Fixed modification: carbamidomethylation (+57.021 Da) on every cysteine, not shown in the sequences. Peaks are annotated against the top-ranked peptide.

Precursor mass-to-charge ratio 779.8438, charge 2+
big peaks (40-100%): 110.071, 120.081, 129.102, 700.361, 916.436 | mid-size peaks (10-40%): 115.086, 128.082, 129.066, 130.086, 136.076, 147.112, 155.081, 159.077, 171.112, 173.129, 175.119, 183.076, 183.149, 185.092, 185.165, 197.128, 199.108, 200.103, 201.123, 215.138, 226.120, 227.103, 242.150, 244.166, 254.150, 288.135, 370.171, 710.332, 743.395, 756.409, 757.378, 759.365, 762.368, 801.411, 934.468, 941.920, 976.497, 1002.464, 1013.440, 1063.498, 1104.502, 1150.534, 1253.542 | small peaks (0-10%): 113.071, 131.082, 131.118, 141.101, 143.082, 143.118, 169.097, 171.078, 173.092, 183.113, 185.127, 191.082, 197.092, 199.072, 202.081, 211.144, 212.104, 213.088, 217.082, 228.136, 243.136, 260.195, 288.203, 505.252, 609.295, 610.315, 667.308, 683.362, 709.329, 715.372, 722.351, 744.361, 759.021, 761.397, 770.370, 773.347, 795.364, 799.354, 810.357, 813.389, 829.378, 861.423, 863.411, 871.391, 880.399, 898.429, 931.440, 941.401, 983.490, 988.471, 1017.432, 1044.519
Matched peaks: 175.12: y1 +R; 288.20: y2 +I; 700.36: y6; 801.41: y7 +T; 916.44: y8 +D; 1063.50: y9 +F; 1150.53: y10 +S; 898.43: y8-H2O; 120.08: immonium F
First choice: TFCSFDTPDEAIR
Conf.: 0.99
PTMs: only the fixed ones
Formula: C67H99N17O24S
Explained intensity: 24%
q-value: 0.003
Measured neutral mass: 1557.673 Da
Termini: one end was not made by the enzyme
Residues whose order the peaks leave open: T1-C3, P8-A11

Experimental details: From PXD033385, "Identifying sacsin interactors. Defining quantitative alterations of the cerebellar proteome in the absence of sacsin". Organisms in this study: Homo sapiens and Mus musculus. Sample conditions: strain: C57BL/6; material: cerebellum; genotype: wild type; extract: whole tissue lysate (8 M urea); method: Orbitrap Exploris 480. enzyme=trypsin. For these spectra the fragmentation method was HCD.